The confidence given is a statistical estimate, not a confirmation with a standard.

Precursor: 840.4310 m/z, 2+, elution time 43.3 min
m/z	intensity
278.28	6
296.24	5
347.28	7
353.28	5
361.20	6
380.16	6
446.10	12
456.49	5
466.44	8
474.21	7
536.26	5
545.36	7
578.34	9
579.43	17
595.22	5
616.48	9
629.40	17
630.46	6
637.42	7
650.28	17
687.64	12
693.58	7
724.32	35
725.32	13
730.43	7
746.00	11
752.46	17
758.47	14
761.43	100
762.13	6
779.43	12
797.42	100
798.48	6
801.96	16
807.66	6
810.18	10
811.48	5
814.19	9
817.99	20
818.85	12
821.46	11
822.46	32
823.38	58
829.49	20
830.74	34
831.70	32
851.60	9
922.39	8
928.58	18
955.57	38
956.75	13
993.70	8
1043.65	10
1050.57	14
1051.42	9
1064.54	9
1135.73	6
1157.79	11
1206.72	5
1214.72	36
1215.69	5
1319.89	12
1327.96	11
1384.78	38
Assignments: 361.20 is y(3), 474.21 is y(4), 545.36 is y(5), 616.48 is y(6), 758.47 is y(8), 829.49 is y(9), 928.58 is y(10), 1043.65 is y(11), 1157.79 is y(12), 579.43 is y(12) 2+, 1214.72 is y(13), 1384.78 is y(15), 761.43 is y(16) 2+, 296.24 is b(3), 353.28 is b(4), 466.44 is b(5), 637.42 is b(7), 752.46 is b(8), 851.60 is b(9), 922.39 is b(10), 993.70 is b(11), 1064.54 is b(12), 1135.73 is b(13), 1206.72 is b(14), 811.48 is y(9)-H2O, 278.28 is b(3)-H2O, 724.32 is a(8), 1215.69 is y(13) M+1
Possible sequences:
1. SAHGLGNDVAAAAAIGER (99%)
Molecular formula: C69H114N24O25
Theoretical neutral mass: 1678.8387 Da
Matched intensity: 42%
Cleavages seen: 14 of 17
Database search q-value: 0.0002
Source protein: Large ribosomal subunit protein uL18 (rplR, A0A1E7YQY6)
Precursor neutral mass: 1678.847 Da
Order taken from the database: S1-A2, G16-R18

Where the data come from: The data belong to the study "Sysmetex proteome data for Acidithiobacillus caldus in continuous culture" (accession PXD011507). The sample was obtained from Acidithiobacillus caldus. Conditions of this sample: strain: DSM 8584; genome: GCF_000175575.2; setting: axenic continuous culture, 38 °C; medium: Mackintosh basal salt medium with 5 mM potassium tetrathionate, pH 2.0. Digestion protease: trypsin. Fragment spectra were generated by CID and measured on LTQ Orbitrap Elite. The fragment scans are low resolution (about ±0.5 m/z).